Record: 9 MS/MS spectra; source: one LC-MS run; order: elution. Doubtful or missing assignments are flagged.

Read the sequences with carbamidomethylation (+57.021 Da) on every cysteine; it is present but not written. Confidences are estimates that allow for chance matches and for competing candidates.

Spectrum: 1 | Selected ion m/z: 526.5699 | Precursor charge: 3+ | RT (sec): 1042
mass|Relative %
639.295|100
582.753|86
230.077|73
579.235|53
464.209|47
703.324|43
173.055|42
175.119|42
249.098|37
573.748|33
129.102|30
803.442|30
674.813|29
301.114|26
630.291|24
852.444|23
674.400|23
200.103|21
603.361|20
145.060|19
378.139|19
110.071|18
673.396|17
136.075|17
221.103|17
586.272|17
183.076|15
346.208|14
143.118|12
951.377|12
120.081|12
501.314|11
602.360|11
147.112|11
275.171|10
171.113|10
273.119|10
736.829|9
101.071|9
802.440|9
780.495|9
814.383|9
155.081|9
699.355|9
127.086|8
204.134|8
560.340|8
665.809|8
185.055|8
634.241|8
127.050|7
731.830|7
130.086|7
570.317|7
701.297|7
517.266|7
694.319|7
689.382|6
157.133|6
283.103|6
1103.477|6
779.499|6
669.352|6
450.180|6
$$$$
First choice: DGGALGRGPW[+31.9898]DSSDR
Posterior probability: 0.85
Competing matches: none close
PTMs: dioxidation on W10 | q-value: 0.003 | Neutral mass: 1576.688 Da
Annotation: 175.119 (y1), 464.209 (y4), 579.235 (y5), 951.377 (y8), 582.753 (y10^2+), 639.295 (y11^2+), 674.813 (y12^2+), 703.324 (y13^2+), 731.830 (y14^2+), 173.055 (b2), 230.077 (b3), 301.114 (b4), 273.119 (y2-NH3), 573.748 (y10-H2O^2+), 630.291 (y11-H2O^2+), 665.809 (y12-H2O^2+), 694.319 (y13-H2O^2+), 283.103 (b4-H2O), 145.060 (a2), 127.086 (internal GP-CO), 143.118 (internal LG-CO), 155.081 (internal GP), 171.113 (internal LG)

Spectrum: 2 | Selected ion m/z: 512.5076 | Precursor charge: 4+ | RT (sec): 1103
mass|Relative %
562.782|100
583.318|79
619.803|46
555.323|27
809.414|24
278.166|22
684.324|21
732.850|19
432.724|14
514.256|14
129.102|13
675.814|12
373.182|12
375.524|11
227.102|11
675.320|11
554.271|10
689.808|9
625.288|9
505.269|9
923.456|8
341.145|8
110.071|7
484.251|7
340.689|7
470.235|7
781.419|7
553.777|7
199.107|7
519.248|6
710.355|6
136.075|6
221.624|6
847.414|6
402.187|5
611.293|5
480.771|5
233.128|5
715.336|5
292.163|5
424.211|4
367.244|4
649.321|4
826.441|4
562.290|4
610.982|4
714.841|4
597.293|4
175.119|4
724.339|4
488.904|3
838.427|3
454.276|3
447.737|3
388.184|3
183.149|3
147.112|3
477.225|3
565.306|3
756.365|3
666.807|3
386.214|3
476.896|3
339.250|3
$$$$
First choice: TDRPLPENPYHSRPRPD
Posterior probability: 0.99
Competing matches: none close
PTMs: none | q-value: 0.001 | Neutral mass: 2046.001 Da
Annotation: 484.251 (y4), 432.724 (y7^2+), 514.256 (y8^2+), 562.782 (y9^2+), 375.524 (y9^3+), 619.803 (y10^2+), 684.324 (y11^2+), 732.850 (y12^2+), 488.904 (y12^3+), 610.982 (y15^3+), 649.321 (y16^3+), 373.182 (b3), 470.235 (b4), 583.318 (b5), 292.163 (b5^2+), 340.689 (b6^2+), 809.414 (b7), 923.456 (b8), 710.355 (y6-NH3), 847.414 (y7-NH3), 424.211 (y7-NH3^2+), 553.777 (y9-H2O^2+), 611.293 (y10-NH3^2+), 675.320 (y11-H2O^2+), 675.814 (y11-NH3^2+), 724.339 (y12-NH3^2+), 565.306 (b5-H2O), 555.323 (a5), 781.419 (a7), 199.107 (internal PE-CO), 227.102 (internal PE), 341.145 (internal PEN), 367.244 (internal RPL), 110.071 (imm H), 136.075 (imm Y)

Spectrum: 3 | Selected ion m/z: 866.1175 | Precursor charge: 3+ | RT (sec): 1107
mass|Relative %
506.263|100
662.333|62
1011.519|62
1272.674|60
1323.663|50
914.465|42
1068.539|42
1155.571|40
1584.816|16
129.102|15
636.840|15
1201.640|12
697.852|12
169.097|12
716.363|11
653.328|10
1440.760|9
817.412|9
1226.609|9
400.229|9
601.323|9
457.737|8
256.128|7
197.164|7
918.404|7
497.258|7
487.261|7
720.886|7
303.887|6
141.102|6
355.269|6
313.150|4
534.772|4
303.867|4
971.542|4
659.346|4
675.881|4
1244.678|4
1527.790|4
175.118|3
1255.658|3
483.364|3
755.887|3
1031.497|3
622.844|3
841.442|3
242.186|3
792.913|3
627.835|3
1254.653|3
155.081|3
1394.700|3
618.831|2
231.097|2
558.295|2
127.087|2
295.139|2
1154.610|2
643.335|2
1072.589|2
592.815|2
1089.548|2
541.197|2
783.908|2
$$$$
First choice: KILKGQSESTEAPASGPPTGTASPQR picked at isotope +1
Posterior probability: 0.99
Competing matches: none close
PTMs: none | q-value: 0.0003 | Neutral mass: 2595.331 Da (M+1 peak)
Annotation: 175.118 (y1), 400.229 (y3), 487.261 (y4), 558.295 (y5), 659.346 (y6), 716.363 (y7), 817.412 (y8), 914.465 (y9), 457.737 (y9^2+), 1011.519 (y10), 506.263 (y10^2+), 1068.539 (y11), 534.772 (y11^2+), 1155.571 (y12), 1226.609 (y13), 1323.663 (y14), 662.333 (y14^2+), 1394.700 (y15), 697.852 (y15^2+), 242.186 (b2), 355.269 (b3), 483.364 (b4), 971.542 (b9), 1072.589 (b10), 1201.640 (b11), 601.323 (b11^2+), 1272.674 (b12), 636.840 (b12^2+), 1440.760 (b14), 720.886 (b14^2+), 1527.790 (b15), 1584.816 (b16), 792.913 (b16^2+), 841.442 (b17^2+), 497.258 (y10-H2O^2+), 653.328 (y14-H2O^2+), 592.815 (b11-NH3^2+), 1254.653 (b12-H2O), 1255.658 (b12-NH3), 627.835 (b12-H2O^2+), 755.887 (b15-NH3^2+), 783.908 (b16-H2O^2+), 1089.548 (b23-H2O^2+), 1244.678 (a12), 127.087 (internal GP-CO), 141.102 (internal AP-CO), 155.081 (internal GP), 169.097 (internal AP), 231.097 (internal TE), 256.128 (internal PAS), 295.139 (internal SPQ-H2O), 313.150 (internal SPQ)

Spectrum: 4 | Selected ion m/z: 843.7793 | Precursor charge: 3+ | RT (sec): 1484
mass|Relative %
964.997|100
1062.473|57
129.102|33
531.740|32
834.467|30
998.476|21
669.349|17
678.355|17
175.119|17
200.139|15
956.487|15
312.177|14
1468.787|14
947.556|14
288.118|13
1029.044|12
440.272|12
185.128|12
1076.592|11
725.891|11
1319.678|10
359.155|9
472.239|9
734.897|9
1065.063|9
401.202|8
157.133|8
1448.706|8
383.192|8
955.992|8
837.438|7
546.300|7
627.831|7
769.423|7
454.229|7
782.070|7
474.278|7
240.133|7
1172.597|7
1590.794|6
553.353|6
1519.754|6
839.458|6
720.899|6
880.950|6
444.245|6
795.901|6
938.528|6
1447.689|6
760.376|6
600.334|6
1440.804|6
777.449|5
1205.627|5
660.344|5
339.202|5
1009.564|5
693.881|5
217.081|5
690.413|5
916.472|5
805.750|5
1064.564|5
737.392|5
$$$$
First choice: LASEAKPAAVAAENEEIGSHIKHR picked at isotope +1
Posterior probability: 0.99
Competing matches: none close
PTMs: none | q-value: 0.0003 | Neutral mass: 2528.316 Da (M+1 peak)
Annotation: 175.119 (y1), 312.177 (y2), 440.272 (y3), 553.353 (y4), 690.413 (y5), 777.449 (y6), 834.467 (y7), 947.556 (y8), 474.278 (y8^2+), 1076.592 (y9), 1205.627 (y10), 1319.678 (y11), 660.344 (y11^2+), 1448.706 (y12), 1519.754 (y13), 760.376 (y13^2+), 1590.794 (y14), 795.901 (y14^2+), 880.950 (y16^2+), 916.472 (y17^2+), 964.997 (y18^2+), 1029.044 (y19^2+), 1064.564 (y20^2+), 1172.597 (y22^2+), 782.070 (y22^3+), 805.750 (y23^3+), 185.128 (b2), 401.202 (b4), 472.239 (b5), 600.334 (b6), 839.458 (b9), 938.528 (b10), 1009.564 (b11), 955.992 (y18-H2O^2+), 956.487 (y18-NH3^2+), 383.192 (b4-H2O), 454.229 (b5-H2O), 157.133 (a2), 444.245 (a5), 837.438 (p-H2O^3+), 200.139 (internal AK), 217.081 (internal SE), 240.133 (internal PAA), 288.118 (internal ASE), 339.202 (internal PAAV), 359.155 (internal ASEA), 1065.063 (y20^2+ iso1)

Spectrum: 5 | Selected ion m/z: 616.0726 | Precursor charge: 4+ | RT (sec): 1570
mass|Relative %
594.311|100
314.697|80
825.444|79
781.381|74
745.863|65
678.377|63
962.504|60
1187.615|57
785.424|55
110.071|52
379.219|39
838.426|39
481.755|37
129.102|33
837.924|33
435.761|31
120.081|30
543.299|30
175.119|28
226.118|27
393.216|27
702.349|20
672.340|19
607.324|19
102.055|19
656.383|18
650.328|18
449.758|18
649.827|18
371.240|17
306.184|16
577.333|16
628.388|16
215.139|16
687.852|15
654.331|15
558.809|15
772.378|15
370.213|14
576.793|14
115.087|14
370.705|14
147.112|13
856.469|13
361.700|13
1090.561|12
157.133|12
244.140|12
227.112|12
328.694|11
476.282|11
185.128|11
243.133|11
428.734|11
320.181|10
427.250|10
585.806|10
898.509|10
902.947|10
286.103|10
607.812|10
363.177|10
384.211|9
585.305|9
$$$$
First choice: SRKGNIELASSEPQHFTTTVTR picked at isotope +2
Posterior probability: 0.99
Competing matches: none close
PTMs: none | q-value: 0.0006 | Neutral mass: 2460.261 Da (M+2 peak)
Annotation: 175.119 (y1), 476.282 (y4), 577.333 (y5), 678.377 (y6), 825.444 (y7), 962.504 (y8), 481.755 (y8^2+), 1090.561 (y9), 1187.615 (y10), 594.311 (y10^2+), 702.349 (y12^2+), 745.863 (y13^2+), 781.381 (y14^2+), 837.924 (y15^2+), 244.140 (b2), 543.299 (b5), 656.383 (b6), 328.694 (b6^2+), 785.424 (b7), 393.216 (b7^2+), 898.509 (b8), 449.758 (b8^2+), 585.305 (y10-H2O^2+), 649.827 (y11-H2O^2+), 772.378 (y14-H2O^2+), 227.112 (b2-NH3), 320.181 (b6-NH3^2+), 384.211 (b7-H2O^2+), 628.388 (a6), 157.133 (internal LA-CO), 185.128 (internal LA), 215.139 (internal IE-CO), 226.118 (internal PQ), 243.133 (internal IE), 363.177 (internal PQH), 102.055 (imm E), 110.071 (imm H), 120.081 (imm F), 585.806 (y10-H2O^2+ iso1), 650.328 (y11-H2O^2+ iso1), 838.426 (y15^2+ iso1)

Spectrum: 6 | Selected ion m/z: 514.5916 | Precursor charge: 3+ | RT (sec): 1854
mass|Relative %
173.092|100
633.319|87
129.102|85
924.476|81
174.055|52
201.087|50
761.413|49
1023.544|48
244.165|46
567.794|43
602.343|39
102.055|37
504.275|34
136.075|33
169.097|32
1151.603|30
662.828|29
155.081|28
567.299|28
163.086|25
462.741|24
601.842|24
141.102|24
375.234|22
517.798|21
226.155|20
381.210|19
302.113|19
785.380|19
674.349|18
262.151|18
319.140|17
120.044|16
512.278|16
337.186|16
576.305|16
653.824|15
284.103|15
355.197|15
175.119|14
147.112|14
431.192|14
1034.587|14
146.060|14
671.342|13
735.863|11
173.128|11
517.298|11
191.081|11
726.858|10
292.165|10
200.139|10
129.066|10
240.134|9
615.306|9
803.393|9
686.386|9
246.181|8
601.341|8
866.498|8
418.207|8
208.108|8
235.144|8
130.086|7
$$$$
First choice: AEW[+3.9949]QVYKEEISR
Posterior probability: 0.90
Competing matches: none close
PTMs: oxidation to kynurenine on W3 | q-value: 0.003 | Neutral mass: 1540.753 Da
Annotation: 175.119 (y1), 262.151 (y2), 375.234 (y3), 504.275 (y4), 633.319 (y5), 761.413 (y6), 381.210 (y6^2+), 924.476 (y7), 462.741 (y7^2+), 1023.544 (y8), 512.278 (y8^2+), 1151.603 (y9), 576.305 (y9^2+), 671.342 (y10^2+), 735.863 (y11^2+), 201.087 (b2), 615.306 (y5-H2O), 567.299 (y9-H2O^2+), 567.794 (y9-NH3^2+), 662.828 (y10-NH3^2+), 726.858 (y11-H2O^2+), 173.092 (a2), 292.165 (internal YK), 319.140 (internal W[+3.9949]Q), 418.207 (internal W[+3.9949]QV), 102.055 (imm E), 136.075 (imm Y)

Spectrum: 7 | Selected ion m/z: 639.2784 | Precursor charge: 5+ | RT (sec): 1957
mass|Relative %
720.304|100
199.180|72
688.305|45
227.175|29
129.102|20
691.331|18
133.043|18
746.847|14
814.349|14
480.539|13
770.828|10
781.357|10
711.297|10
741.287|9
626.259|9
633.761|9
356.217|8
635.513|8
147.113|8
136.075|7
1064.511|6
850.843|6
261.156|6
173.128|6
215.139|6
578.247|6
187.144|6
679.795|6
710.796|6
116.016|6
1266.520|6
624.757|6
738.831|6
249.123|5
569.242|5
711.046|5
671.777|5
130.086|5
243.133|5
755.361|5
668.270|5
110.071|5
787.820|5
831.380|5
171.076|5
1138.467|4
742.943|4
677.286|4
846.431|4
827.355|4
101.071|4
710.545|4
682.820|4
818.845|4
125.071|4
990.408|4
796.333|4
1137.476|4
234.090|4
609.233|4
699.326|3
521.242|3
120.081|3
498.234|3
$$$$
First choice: LIEFYKHESCGQCTPCREGVDW[+31.9898]M[+15.9949]NK
Posterior probability: 0.40
Competing matches: none close
Neutral mass: 3191.356 Da
Annotation: 147.113 (y1), 261.156 (y2), 626.259 (y4), 741.287 (y5), 671.777 (y10^2+), 720.304 (y11^2+), 480.539 (y11^3+), 770.828 (y12^2+), 850.843 (y13^2+), 227.175 (b2), 356.217 (b3), 682.820 (b11^2+), 746.847 (b12^2+), 498.234 (b12^3+), 129.102 (y1-H2O), 130.086 (y1-NH3), 609.233 (y4-NH3), 677.286 (y5-CH4SO), 688.305 (y11-CH4SO^2+), 711.297 (y11-H2O^2+), 738.831 (y12-CH4SO^2+), 818.845 (y13-CH4SO^2+), 199.180 (a2), 215.139 (internal IE-CO), 243.133 (internal IE), 699.326 (internal PCREGV), 101.071 (imm Q), 110.071 (imm H), 120.081 (imm F), 133.043 (imm C(cam)), 136.075 (imm Y)

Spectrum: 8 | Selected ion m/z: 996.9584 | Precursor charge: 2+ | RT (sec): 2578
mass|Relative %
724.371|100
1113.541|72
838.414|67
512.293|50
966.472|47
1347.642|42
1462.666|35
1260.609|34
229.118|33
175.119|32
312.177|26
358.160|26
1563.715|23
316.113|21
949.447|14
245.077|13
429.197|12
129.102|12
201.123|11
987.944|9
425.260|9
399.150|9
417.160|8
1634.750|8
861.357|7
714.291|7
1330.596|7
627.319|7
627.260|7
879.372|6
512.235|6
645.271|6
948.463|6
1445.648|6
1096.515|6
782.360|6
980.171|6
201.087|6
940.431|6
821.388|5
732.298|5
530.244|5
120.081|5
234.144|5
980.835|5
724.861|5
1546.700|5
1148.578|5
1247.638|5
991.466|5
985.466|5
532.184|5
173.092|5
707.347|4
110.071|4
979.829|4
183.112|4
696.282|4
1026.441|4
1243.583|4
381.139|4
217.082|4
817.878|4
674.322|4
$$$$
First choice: LDEATDSFFQNPDSLHR picked at isotope +1
Posterior probability: 0.99
Competing matches: none close
PTMs: none | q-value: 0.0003 | Neutral mass: 1991.902 Da (M+1 peak)
Annotation: 175.119 (y1), 312.177 (y2), 425.260 (y3), 512.293 (y4), 627.319 (y5), 724.371 (y6), 838.414 (y7), 966.472 (y8), 1113.541 (y9), 1260.609 (y10), 1347.642 (y11), 674.322 (y11^2+), 1462.666 (y12), 1563.715 (y13), 782.360 (y13^2+), 1634.750 (y14), 817.878 (y14^2+), 229.118 (b2), 358.160 (b3), 429.197 (b4), 530.244 (b5), 645.271 (b6), 732.298 (b7), 879.372 (b8), 1026.441 (b9), 707.347 (y6-NH3), 821.388 (y7-NH3), 948.463 (y8-H2O), 949.447 (y8-NH3), 1096.515 (y9-NH3), 1243.583 (y10-NH3), 1445.648 (y12-NH3), 1546.700 (y13-NH3), 512.235 (b5-H2O), 627.260 (b6-H2O), 714.291 (b7-H2O), 861.357 (b8-H2O), 201.123 (a2), 987.944 (p-NH3^2+), 173.092 (internal AT), 201.087 (internal EA), 217.082 (internal TD), 245.077 (internal DE), 316.113 (internal DEA), 417.160 (internal DEAT), 110.071 (imm H), 120.081 (imm F)

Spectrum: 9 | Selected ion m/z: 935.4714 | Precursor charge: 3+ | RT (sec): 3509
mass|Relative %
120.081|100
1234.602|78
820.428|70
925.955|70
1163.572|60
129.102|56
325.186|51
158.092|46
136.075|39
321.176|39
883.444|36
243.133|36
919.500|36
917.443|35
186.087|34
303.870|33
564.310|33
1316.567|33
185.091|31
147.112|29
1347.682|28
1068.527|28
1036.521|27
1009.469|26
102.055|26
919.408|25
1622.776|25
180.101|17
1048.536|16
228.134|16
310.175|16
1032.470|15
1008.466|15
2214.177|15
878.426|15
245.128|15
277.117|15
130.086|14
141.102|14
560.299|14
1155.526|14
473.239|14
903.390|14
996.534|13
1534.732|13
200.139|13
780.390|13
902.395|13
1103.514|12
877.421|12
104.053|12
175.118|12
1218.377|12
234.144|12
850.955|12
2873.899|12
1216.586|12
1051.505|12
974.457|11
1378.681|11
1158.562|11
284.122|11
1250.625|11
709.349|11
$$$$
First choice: NAPSPAATSSIAISGMIADEVQQRFEL picked at isotope +1
Posterior probability: 0.90
Competing matches: none close
PTMs: none | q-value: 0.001 | Neutral mass: 2803.392 Da (M+1 peak)
Annotation: 564.310 (y4), 820.428 (y6), 919.500 (y7), 1048.536 (y8), 1163.572 (y9), 1234.602 (y10), 1347.682 (y11), 1622.776 (y14), 186.087 (b2), 1068.527 (b12), 243.133 (y2-H2O), 1216.586 (y10-H2O), 1051.505 (b12-NH3), 1250.625 (b14-H2O), 158.092 (a2), 102.055 (imm E), 104.053 (imm M), 120.081 (imm F)

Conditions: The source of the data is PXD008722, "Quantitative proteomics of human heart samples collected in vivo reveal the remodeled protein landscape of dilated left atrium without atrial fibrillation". organism=Homo sapiens. Sample details: material: right atrium biopsy; clinical group: mitral valve regurgitation; fraction: 3. The digest was prepared with trypsin. Measured on Q Exactive (HCD).